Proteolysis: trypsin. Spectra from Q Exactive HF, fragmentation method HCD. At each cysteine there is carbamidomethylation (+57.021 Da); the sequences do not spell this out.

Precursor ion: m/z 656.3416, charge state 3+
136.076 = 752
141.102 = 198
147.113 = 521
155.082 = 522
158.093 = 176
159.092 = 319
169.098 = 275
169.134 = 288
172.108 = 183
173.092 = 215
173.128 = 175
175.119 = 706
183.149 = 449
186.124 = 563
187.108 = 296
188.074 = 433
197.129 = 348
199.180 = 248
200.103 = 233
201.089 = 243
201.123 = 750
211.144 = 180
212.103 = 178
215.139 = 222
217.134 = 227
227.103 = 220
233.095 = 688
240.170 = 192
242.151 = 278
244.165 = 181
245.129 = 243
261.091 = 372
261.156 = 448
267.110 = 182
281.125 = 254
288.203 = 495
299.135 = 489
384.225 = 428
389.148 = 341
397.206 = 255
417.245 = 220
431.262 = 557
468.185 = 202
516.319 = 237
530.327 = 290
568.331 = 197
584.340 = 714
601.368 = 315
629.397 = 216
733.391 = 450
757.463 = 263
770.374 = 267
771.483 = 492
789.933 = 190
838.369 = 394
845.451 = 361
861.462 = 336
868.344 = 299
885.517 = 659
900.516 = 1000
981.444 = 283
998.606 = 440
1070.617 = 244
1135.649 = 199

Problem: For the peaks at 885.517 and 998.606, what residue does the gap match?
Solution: Observed 113.089, residue mass 113.084, matched to leucine or isoleucine (L/I).

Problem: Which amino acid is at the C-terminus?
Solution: R, that is, arginine.

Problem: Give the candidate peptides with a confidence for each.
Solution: MEQLSNEHIQQLVELR (confidence 0.99)

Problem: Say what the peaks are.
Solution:
158.09: y1-NH3
175.12: y1
233.10: a2
261.09: b2
288.20: y2
389.15: b3
417.25: y3
468.19: internal SNEH
516.32: y4
568.33: y9++
629.40: y5
733.39: y12++
757.46: y6
789.93: y13++
845.45: y14-NH3++
885.52: y7
998.61: y8
1135.65: y9

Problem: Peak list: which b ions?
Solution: b2 and b3.